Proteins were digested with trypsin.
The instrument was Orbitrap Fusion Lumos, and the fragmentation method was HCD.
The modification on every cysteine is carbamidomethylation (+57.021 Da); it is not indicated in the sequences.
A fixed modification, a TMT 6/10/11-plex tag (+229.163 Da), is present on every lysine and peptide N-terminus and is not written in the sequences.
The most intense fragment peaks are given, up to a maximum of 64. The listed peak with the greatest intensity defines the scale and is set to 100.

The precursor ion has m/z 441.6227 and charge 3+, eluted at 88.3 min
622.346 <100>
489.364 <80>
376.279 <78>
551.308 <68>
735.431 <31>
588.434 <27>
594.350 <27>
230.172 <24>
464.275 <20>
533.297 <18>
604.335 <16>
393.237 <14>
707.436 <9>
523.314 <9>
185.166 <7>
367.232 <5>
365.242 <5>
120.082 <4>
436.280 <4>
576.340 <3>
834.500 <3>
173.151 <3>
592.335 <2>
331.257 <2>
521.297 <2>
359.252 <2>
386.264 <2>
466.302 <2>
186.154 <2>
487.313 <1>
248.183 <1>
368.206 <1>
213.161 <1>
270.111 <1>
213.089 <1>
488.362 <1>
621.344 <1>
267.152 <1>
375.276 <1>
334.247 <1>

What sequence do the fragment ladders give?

For precursor m/z 441.6227 and charge 3+: neutral mass 1321.846 Da.

The y series is read from the C-terminus and starts from water plus a proton (19.018):
y1 376.279: +357.261 = K(+229.16)
y2 489.364: +113.085 = L/I
y3 588.434: +99.070 = V
From the end of the y ladder to the whole peptide (MH+): 734.42 = an unread stretch

Series: b; read from: N-terminus; start: a proton (1.007):
b1 393.237: +392.230 = Y with the terminal +229.16
b2 464.275: +71.038 = A
b3 551.308: +87.033 = S
b4 622.346: +71.038 = A
b5 735.431: +113.085 = L/I
b6 834.500: +99.069 = V
Between the last b ion and the whole peptide (MH+ - H2O): 470.34 = a gap that fits K(+229.16) + L/I (order open)

YASAIVLK matches; calculated mass 1321.838 Da. The mass differences alone cannot distinguish L from I.

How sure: near certain, 99%
Annotation: 376.279 is y1+; 489.364 is y2+; 588.434 is y3+; 393.237 is b1+; 464.275 is b2+; 551.308 is b3+; 622.346 is b4+; 735.431 is b5+; 834.500 is b6+; 359.252 is y1-NH3+; 533.297 is b3-H2O+; 604.335 is b4-H2O+; 365.242 is a1+; 436.280 is a2+; 523.314 is a3+; 594.350 is a4+; 707.436 is a5+; 185.166 is internal-IV-CO; 213.161 is internal-IV; 230.172 is whole tag